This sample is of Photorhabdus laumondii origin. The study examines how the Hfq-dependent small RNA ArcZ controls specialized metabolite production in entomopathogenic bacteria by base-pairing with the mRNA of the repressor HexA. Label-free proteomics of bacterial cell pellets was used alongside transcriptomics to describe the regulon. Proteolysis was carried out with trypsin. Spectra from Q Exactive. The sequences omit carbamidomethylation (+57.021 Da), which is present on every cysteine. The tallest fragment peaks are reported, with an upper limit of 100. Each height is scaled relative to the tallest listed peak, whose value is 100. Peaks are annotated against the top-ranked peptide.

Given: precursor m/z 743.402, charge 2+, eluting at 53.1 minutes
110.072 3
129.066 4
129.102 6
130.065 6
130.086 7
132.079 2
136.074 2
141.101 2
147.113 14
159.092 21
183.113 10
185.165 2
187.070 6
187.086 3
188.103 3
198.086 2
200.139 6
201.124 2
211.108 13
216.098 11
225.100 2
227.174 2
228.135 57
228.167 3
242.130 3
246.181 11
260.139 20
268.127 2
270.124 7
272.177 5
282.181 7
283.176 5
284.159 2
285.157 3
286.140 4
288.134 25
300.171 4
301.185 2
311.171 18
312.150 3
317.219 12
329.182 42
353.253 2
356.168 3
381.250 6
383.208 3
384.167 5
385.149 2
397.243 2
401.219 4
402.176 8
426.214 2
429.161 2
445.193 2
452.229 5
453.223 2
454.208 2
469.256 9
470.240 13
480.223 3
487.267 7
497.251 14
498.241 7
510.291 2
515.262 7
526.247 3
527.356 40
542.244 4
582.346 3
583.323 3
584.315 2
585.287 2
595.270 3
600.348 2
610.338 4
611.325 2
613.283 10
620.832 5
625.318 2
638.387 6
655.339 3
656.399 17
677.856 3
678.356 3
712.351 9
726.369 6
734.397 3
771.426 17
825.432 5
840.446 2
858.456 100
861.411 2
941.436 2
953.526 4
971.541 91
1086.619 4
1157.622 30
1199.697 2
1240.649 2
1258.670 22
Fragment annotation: 147.113: y1+; 246.181: y2+; 317.219: y3+; 527.356: y5+; 656.399: y6+; 771.426: y7+; 858.456: y8+; 971.541: y9+; 1157.622: y10+; 1258.670: y11+; 228.135: b2+; 329.182: b3+; 515.262: b4+; 129.102: y1-H2O+; 130.086: y1-NH3+; 228.167: y2-H2O+; 638.387: y6-H2O+; 840.446: y8-H2O+; 953.526: y9-H2O+; 620.832: y11-H2O++; 677.856: y12-H2O++; 211.108: b2-NH3+; 311.171: b3-H2O+; 497.251: b4-H2O+; 610.338: b5-H2O+; 611.325: b5-NH3+; 941.436: b8-H2O+; 200.139: a2+; 301.185: a3+; 487.267: a4+; 734.397: precursor-H2O++; 183.113: LS-H2O internal; 188.103: NT-CO internal; 198.086: NT-H2O internal; 201.124: LS internal; 216.098: NT internal; 260.139: TW-CO internal; 270.124: TW-H2O internal; 272.177: WL-CO internal; 282.181: PLA internal; 288.134: TW internal; 300.171: WL internal; 381.250: PLAV internal; 383.208: TWL-H2O internal; 384.167: NTW-H2O internal; 401.219: TWL internal; 402.176: NTW internal; 429.161: SDEP internal; 445.193: LSDE internal; 159.092: W immonium; 678.356: y12-H2O++ iso1
Candidate: LNTWLSDEPLAVK
Match probability: 0.99
Mods: none
Formula: C68H108N16O21
Intensity explained: 80%
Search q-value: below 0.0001
Protein match: Penicillin-binding protein 1B (mrcB, A0A6L9JU33)